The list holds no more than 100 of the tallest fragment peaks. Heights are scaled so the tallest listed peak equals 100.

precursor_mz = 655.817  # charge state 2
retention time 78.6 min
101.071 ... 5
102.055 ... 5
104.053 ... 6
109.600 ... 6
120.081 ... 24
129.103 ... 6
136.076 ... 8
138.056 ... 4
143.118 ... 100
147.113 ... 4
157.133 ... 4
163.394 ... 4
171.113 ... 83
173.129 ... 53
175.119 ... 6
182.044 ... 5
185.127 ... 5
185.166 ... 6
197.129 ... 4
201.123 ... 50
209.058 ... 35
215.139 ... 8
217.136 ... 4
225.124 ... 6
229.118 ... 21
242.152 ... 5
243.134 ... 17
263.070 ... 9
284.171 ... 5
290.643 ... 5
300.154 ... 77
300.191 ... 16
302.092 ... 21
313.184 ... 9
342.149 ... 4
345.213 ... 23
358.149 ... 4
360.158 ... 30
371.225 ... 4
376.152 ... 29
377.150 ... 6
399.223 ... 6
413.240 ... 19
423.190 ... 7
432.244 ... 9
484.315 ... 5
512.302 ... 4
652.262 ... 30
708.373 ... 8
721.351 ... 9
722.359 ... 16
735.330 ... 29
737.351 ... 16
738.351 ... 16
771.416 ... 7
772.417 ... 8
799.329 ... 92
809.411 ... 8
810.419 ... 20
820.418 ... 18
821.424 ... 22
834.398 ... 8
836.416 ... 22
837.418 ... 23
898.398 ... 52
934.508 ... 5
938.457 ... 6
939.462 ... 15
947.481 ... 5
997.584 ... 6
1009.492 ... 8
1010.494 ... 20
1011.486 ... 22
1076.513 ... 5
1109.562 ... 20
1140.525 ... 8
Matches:
  GIELVFNDM[Oxidation]EK: very strong
PTMs: oxidation on M9
Elemental formula: C57H91N13O20S
Explained intensity: 47%
Bonds covered: 7 of 10
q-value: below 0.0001
Source protein: Protein GrpE (grpE, A0A3Q8CCC1)
Position in protein: 131-141
Taxon: Liquorilactobacillus hordei
Observed mass: 1309.619 Da
Peak assignments: immonium E 102.06, immonium M 104.05, immonium F 120.08, y1-H2O 129.10, a2 143.12, y1 147.11, b2 171.11, int. IE-CO 215.14, int. IE-H2O 225.12, int. IE 243.13, int. DM[Oxidation] 263.07, b3 300.15, b4 413.24, y3 423.19, y5 652.26, y6-CH4SO 735.33, y6 799.33, y7-CH4SO 834.40, y7 898.40, y8-CH4SO 947.48, y8 1011.49, y9 1140.53
Probable second peptide in the scan: SIVAETGESFLR (2+), giving y1 175.12, b2 201.12, b3 300.19, y6 708.37, y7 809.41, y8 938.46, y9 1009.49

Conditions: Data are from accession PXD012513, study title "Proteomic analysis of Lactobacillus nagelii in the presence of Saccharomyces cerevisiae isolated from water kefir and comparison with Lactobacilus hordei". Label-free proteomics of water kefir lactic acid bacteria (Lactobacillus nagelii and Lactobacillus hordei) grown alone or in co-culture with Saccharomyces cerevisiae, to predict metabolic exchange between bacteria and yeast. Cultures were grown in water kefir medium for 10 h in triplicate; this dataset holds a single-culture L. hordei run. Conditions of this sample: organism: Liquorilactobacillus hordei; strain: TMW 1.1822; material: whole culture cells; treatment: none (single culture); time: 10 hour; medium: water kefir medium. Digestion: trypsin. Setup: Q Exactive HF, HCD.